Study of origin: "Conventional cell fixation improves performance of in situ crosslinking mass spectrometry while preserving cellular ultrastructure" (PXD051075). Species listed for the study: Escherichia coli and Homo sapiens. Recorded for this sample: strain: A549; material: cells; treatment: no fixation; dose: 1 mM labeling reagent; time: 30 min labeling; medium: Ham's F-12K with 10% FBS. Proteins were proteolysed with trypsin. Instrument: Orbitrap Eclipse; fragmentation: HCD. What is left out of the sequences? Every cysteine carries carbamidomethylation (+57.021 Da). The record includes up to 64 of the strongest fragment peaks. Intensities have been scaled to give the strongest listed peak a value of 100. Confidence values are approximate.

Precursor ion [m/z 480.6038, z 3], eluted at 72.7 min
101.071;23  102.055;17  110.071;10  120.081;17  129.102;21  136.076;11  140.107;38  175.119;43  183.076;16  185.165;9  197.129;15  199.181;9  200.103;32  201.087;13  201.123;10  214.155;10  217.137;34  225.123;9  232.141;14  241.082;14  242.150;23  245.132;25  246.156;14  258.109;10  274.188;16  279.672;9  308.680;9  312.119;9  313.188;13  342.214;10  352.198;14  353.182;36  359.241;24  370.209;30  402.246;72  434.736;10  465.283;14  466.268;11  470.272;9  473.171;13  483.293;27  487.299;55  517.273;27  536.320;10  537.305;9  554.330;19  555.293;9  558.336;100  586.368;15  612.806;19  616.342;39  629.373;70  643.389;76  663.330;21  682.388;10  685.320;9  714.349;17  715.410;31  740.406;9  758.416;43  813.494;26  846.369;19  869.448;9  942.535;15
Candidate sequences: {"QLQLAQEAAQK[+56.0262]R": "90%"}
Chemical formula: C61H106N20O20
Intensity explained: 52%
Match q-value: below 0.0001
Taxon: Homo sapiens
Observed mass: 1438.790 Da
Stretches of unproven order: Q1-L2
Assigned peaks:
175.119,y1
359.241,y2
487.299,y3
558.336,y4
279.672,y4++
629.373,y5
758.416,y6
242.150,b2
370.209,b3
483.293,b4
554.330,b5
682.388,b6
470.272,y3-NH3
740.406,y6-H2O
869.448,y7-NH3
434.736,y7-H2O++
225.123,b2-NH3
352.198,b3-H2O
353.182,b3-NH3
465.283,b4-H2O
466.268,b4-NH3
536.320,b5-H2O
537.305,b5-NH3
101.071,a1
214.155,a2
342.214,a3
183.076,internal EA-H2O
200.103,internal AQ
201.087,internal EA
258.109,internal QE
313.188,internal QK[+56.0262]
102.055,E immonium